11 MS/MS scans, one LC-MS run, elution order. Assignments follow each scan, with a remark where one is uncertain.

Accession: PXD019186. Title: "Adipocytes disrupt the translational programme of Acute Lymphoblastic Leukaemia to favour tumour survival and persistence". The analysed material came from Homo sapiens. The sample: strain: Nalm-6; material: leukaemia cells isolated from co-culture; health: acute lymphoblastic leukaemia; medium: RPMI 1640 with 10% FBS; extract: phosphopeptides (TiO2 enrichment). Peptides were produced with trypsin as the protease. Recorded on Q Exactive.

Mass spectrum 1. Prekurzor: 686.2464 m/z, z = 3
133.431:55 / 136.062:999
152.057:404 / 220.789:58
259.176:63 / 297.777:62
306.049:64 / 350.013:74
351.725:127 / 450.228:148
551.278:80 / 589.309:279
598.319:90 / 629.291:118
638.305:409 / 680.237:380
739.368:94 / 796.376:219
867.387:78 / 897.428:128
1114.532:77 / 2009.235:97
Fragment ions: 450.228 (y4+), 551.278 (y5+), 638.305 (y6+), 739.368 (y7+), 796.376 (y8+), 897.428 (y9+), 680.237 (p-H2O+++)
Candidate: S[Phospho]RTGS[Phospho]ESS[Phospho]QTGTSTTSSR
Posterior probability: 30%
Other possibilities: S[Phospho]RTGS[Phospho]ES[Phospho]SQTGTSTTSSR (confidence 25%); S[Phospho]RT[Phospho]GSESS[Phospho]QTGTSTTSSR (confidence 15%); S[Phospho]RT[Phospho]GSES[Phospho]SQTGTSTTSSR (confidence 10%)
Neutral mass: 2055.717 Da

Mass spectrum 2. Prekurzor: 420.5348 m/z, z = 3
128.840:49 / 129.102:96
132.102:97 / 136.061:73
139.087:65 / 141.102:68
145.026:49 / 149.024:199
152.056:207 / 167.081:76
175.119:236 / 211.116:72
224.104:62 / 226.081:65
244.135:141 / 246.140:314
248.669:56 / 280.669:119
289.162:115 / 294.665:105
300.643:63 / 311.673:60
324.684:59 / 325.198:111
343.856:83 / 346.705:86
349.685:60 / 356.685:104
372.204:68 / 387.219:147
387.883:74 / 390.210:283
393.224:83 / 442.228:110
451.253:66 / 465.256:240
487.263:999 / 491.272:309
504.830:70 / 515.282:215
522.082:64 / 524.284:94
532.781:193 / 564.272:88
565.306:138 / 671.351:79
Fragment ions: 175.119 (y1+), 289.162 (y3+), 390.210 (y4+), 487.263 (y5+), 244.135 (y5++), 671.351 (y7+), 325.198 (b3+), 372.204 (y4-H2O+), 532.781 (y11-H3PO4++), 491.272 (b5-H3PO4+), 246.140 (b5-H3PO4++), 294.665 (b6-H3PO4++), 141.102 (a2+)
Candidate: PARPS[Phospho]PSPTGGR
Posterior probability: 98%
Mods: phosphorylation on S5 | Precursor error: +0.5 ppm | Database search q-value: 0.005 | Neutral mass: 1258.583 Da

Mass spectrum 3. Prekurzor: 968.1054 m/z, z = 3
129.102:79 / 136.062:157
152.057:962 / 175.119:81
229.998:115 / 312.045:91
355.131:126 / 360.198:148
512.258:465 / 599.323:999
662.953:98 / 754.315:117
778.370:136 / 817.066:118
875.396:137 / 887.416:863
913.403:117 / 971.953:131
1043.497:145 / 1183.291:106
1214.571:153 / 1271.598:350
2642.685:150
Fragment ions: 175.119 (y1+), 360.198 (y4+), 599.323 (y7+), 887.416 (y10+), 1043.497 (y12+), 1214.571 (y15+), 1271.598 (y16+), 512.258 (b6-H3PO4+)
Candidate: RS[Phospho]AAGSPPAVAAAGSGN[Deamidated]GAGGGGGVGC[Carbamidomethyl]APAAGAGR
Posterior probability: 55%
Neutral mass: 2901.294 Da

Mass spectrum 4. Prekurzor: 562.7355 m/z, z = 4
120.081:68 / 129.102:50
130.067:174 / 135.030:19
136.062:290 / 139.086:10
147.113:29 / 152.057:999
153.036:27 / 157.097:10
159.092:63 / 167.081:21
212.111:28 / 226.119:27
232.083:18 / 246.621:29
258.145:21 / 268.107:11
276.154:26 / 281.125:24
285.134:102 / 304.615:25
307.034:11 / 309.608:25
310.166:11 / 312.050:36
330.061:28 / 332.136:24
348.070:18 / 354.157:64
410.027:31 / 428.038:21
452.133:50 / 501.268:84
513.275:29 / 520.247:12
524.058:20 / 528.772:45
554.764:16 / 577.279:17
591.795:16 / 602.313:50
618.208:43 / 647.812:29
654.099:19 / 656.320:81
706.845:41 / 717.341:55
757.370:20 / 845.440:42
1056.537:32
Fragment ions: 147.113 (y1+), 276.154 (y2+), 501.268 (y4+), 602.313 (y5+), 717.341 (y6+), 845.440 (y7+), 1056.537 (y9+), 528.772 (y9++), 285.134 (b2+), 452.133 (b3+), 129.102 (y1-H2O+), 258.145 (y2-H2O+), 130.067 (y2-NH3++), 656.320 (y11-H3PO4++), 706.845 (y12-H3PO4++), 757.370 (y13-H3PO4++), 354.157 (b3-H3PO4+), 618.208 (b5-H2O+), 309.608 (b5-H2O++), 120.081 (imm(F)), 159.092 (imm(W))
Candidate: FHS[Phospho]PSTTWS[Phospho]PNKDTPQEK as its M+1 isotope
Posterior probability: 95%
Mods: phosphorylation on S3 and phosphorylation on S9 | Neutral mass: 2246.913 Da (M+1 peak)

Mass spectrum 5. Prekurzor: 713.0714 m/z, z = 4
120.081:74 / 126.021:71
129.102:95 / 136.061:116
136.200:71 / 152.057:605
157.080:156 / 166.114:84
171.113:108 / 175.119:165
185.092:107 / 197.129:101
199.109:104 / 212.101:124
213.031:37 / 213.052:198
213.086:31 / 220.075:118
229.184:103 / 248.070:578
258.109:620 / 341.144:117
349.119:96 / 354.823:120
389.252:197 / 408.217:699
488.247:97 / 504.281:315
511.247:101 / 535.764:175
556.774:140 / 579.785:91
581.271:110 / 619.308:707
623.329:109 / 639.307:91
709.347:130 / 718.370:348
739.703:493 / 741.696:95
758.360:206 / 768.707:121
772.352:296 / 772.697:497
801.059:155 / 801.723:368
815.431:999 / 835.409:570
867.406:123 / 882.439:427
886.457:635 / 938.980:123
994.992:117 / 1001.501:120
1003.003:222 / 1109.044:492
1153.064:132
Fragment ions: 175.119 (y1+), 389.252 (y3+), 504.281 (y4+), 619.308 (y5+), 718.370 (y6+), 815.431 (y7+), 408.217 (y7++), 886.457 (y8+), 1001.501 (y9+), 772.352 (y20+++), 867.406 (y23+++), 248.070 (b2+), 349.119 (b3+), 556.774 (y10-H2O++), 882.439 (y16-H3PO4++), 938.980 (y17-H3PO4++), 1003.003 (y18-H3PO4++), 1109.044 (y20-H3PO4++), 220.075 (a2+), 171.113 (int(TP-CO)), 185.092 (int(PS)), 197.129 (int(PV)), 199.109 (int(TP)), 213.086 (int(PD)), 341.144 (int(PDQ))
Candidate: SC[Carbamidomethyl]TPSPDQISHRAS[Phospho]LEDAPVDDLTR as its M+2 isotope
Posterior probability: 60%
Other possibilities: SC[Carbamidomethyl]TPSPDQIS[Phospho]HRASLEDAPVDDLTR as its M+2 isotope (confidence 40%)
Neutral mass: 2848.256 Da (M+2 peak)

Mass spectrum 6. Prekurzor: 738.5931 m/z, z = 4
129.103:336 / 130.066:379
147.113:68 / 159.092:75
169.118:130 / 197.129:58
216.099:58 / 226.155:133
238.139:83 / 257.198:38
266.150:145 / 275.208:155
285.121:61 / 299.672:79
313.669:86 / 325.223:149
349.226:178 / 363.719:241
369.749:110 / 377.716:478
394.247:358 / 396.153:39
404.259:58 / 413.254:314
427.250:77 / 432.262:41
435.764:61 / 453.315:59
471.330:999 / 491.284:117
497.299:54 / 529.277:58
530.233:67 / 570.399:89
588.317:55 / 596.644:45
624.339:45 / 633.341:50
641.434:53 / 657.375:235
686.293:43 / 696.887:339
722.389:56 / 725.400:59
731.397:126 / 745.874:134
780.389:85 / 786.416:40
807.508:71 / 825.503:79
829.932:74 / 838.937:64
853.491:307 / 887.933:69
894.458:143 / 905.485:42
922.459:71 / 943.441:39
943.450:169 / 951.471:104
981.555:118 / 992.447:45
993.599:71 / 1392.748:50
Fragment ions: 147.113 (y1+), 275.208 (y2+), 471.330 (y4+), 570.399 (y5+), 641.434 (y6+), 369.749 (y7++), 905.485 (y8+), 745.874 (y13++), 226.155 (b2+), 394.247 (b4+), 951.471 (b9+), 129.103 (y1-H2O+), 257.198 (y2-H2O+), 807.508 (y8-H3PO4+), 404.259 (y8-H3PO4++), 497.299 (y9-H3PO4++), 696.887 (y13-H3PO4++), 780.389 (y14-H3PO4++), 887.933 (y16-H3PO4++), 657.375 (b7-H3PO4+), 377.716 (b8-H3PO4++), 853.491 (b9-H3PO4+), 427.250 (b9-H3PO4++), 981.555 (b10-H3PO4+), 491.284 (b10-H3PO4++), 197.129 (int(PV)), 216.099 (int(QS)), 266.150 (int(PPA)), 325.223 (int(PVK)), 686.293 (int(PPS[Phospho]PVQ)), 159.092 (imm(W))
Candidate: KPPAPPS[Phospho]PVQSQS[Phospho]PSTNWS[Phospho]PAVPVKK
Posterior probability: 98%
Mods: phosphorylation on S7, phosphorylation on S13 and phosphorylation on S19 | Precursor error: +0.0 ppm | Neutral mass: 2950.343 Da

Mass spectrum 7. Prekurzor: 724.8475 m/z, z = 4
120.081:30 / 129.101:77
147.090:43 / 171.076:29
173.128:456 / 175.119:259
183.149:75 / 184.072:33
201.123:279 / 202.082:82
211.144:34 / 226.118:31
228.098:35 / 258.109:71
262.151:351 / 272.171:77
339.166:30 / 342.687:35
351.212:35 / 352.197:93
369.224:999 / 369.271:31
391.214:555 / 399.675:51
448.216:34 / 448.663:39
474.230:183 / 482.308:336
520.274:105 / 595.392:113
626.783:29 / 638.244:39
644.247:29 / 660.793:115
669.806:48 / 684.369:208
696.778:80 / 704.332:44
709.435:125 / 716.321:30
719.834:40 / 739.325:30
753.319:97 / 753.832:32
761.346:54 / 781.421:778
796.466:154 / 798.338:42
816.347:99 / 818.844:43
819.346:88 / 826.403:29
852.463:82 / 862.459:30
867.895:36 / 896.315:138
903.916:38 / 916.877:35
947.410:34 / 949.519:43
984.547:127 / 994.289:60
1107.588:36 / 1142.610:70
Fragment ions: 175.119 (y1+), 272.171 (y2+), 369.224 (y3+), 482.308 (y4+), 595.392 (y5+), 709.435 (y6+), 796.466 (y7+), 984.547 (y9+), 1142.610 (y11+), 201.123 (b2+), 351.212 (y3-H2O+), 352.197 (y3-NH3+), 818.844 (b16-H2O++), 947.410 (b19-H2O++), 173.128 (a2+), 183.149 (int(IP-CO)), 184.072 (int(SN-H2O)), 202.082 (int(SN)), 211.144 (int(IP)), 819.346 (b16-H2O++ M+1)
Candidate: TVSS[Phospho]PPTS[Phospho]PRPGSAATVSASTSNIIPPR as its M+1 isotope
Posterior probability: 20%
Other possibilities: TVSS[Phospho]PPTSPRPGS[Phospho]AATVSASTSNIIPPR as its M+1 isotope (confidence 15%); TVSS[Phospho]PPTSPRPGSAAT[Phospho]VSASTSNIIPPR as its M+1 isotope (confidence 10%); TVS[Phospho]S[Phospho]PPTSPRPGSAATVSASTSNIIPPR as its M+1 isotope (confidence 5%)
Neutral mass: 2895.361 Da (M+1 peak)

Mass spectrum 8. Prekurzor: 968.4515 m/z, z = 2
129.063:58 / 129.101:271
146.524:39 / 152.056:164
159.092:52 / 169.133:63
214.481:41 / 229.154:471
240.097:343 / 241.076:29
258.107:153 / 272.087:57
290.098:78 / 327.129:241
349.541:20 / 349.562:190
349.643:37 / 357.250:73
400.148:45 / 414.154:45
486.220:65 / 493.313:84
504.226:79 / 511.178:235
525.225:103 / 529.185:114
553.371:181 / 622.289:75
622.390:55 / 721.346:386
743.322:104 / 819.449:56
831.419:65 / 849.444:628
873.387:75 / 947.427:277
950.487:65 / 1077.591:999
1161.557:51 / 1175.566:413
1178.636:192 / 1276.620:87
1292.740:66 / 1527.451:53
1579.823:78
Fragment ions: 229.154 (y2+), 357.250 (y3+), 553.371 (y5+), 819.449 (y7+), 1175.566 (y11+), 1276.620 (y12+), 258.107 (b2+), 622.390 (y6-H3PO4+), 1077.591 (y11-H3PO4+), 1178.636 (y12-H3PO4+), 240.097 (b2-H2O+), 327.129 (b3-H2O+), 414.154 (b4-H2O+), 529.185 (b5-H2O+), 743.322 (b7-H2O+), 272.087 (int(SSD-H2O)), 290.098 (int(SSD))
Candidate: EQSSDLTPSGDVS[Phospho]PVKPL
Posterior probability: 90%
Mods: phosphorylation on S13 | Precursor error: +0.5 ppm | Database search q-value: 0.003 | Neutral mass: 1934.888 Da | Specificity: one end was not made by the enzyme

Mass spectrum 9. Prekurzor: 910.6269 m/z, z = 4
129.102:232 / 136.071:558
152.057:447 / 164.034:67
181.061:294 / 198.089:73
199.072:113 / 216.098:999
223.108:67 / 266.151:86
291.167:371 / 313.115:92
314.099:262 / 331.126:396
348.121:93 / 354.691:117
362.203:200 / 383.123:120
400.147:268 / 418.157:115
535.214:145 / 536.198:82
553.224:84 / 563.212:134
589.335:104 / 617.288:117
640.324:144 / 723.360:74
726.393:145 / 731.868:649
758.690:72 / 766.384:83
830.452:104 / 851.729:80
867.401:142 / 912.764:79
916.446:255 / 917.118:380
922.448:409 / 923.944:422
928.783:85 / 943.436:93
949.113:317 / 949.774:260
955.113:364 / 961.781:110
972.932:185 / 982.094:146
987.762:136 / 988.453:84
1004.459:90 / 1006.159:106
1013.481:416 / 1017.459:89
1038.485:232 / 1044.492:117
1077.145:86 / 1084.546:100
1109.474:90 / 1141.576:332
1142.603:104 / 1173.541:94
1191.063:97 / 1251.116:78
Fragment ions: 291.167 (y3+), 362.203 (y4+), 589.335 (y6+), 726.393 (y7+), 1084.546 (y10+), 1141.576 (y11+), 731.868 (y14++), 972.932 (y18++), 216.098 (b2+), 331.126 (b3+), 418.157 (b4+), 129.102 (y1-H2O+), 354.691 (y7-H2O++), 723.360 (y14-NH3++), 766.384 (y15-H3PO4++), 923.944 (y18-H3PO4++), 198.089 (b2-H2O+), 199.072 (b2-NH3+), 313.115 (b3-H2O+), 314.099 (b3-NH3+), 400.147 (b4-H2O+), 563.212 (b5-H2O+)
Candidate: SQDSYPVS[Phospho]PRPFSS[Phospho]PSMS[Phospho]PSHGMNIHNLASGK
Posterior probability: 65%
Other possibilities: SQDSYPVS[Phospho]PRPFS[Phospho]SPSMS[Phospho]PSHGMNIHNLASGK (confidence 10%); SQDSYPVSPRPFS[Phospho]S[Phospho]PSMS[Phospho]PSHGMNIHNLASGK (confidence 5%); SQDSYPVS[Phospho]PRPFSS[Phospho]PS[Phospho]MSPSHGMNIHNLASGK (confidence 5%)
Neutral mass: 3638.478 Da

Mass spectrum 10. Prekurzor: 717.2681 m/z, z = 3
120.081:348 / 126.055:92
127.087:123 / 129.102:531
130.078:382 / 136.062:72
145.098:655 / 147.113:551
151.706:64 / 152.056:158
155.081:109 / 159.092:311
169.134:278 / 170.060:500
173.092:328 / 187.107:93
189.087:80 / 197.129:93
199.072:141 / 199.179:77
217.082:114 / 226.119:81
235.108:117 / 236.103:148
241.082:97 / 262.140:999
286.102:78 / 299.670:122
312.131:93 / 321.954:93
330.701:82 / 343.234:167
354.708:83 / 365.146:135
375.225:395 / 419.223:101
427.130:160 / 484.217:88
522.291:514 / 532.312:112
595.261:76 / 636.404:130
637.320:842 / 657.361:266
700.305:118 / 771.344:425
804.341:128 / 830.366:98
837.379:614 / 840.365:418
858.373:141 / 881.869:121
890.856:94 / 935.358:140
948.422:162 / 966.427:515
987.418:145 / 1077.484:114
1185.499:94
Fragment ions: 147.113 (y1+), 262.140 (y2+), 375.225 (y3+), 522.291 (y4+), 637.320 (y5+), 935.358 (y7+), 173.092 (b2+), 484.217 (b5+), 129.102 (y1-H2O+), 837.379 (y7-H3PO4+), 966.427 (y8-H3PO4+), 155.081 (b2-H2O+), 700.305 (b7-H3PO4+), 771.344 (b8-H3PO4+), 858.373 (b9-H3PO4+), 987.418 (b10-H3PO4+), 145.098 (a2+), 189.087 (int(TS)), 199.072 (int(SE-H2O)), 217.082 (int(SE)), 312.131 (int(SSH)), 120.081 (imm(F))
Candidate: ATSSHFS[Phospho]ASEES[Phospho]MDFLDK as its M+1 isotope
Posterior probability: 70%
Other possibilities: ATSSHFSAS[Phospho]EES[Phospho]MDFLDK as its M+1 isotope (confidence 10%); ATS[Phospho]SHFSASEES[Phospho]MDFLDK as its M+1 isotope (confidence 10%); ATSS[Phospho]HFSASEES[Phospho]MDFLDK as its M+1 isotope (confidence 5%)
Neutral mass: 2148.782 Da (M+1 peak)

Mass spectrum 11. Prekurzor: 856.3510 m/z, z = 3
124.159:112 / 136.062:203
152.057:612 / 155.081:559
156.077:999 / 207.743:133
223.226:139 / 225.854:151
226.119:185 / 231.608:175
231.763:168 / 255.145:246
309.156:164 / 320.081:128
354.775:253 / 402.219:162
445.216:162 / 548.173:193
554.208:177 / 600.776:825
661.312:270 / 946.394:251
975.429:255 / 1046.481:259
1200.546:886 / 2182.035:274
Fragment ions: 156.077 (y1+), 255.145 (y2+), 661.312 (y6+), 975.429 (y9+), 1046.481 (y10+), 1200.546 (y12+), 600.776 (y12++), 548.173 (b5-H2O+), 155.081 (int(PG)), 226.119 (int(PGA))
Candidate: AES[Phospho]PTPGMAQGMEPGAGQEGAMFVH
Posterior probability: 70%
Other possibilities: AESPT[Phospho]PGMAQGMEPGAGQEGAMFVH (confidence 20%)
Neutral mass: 2566.031 Da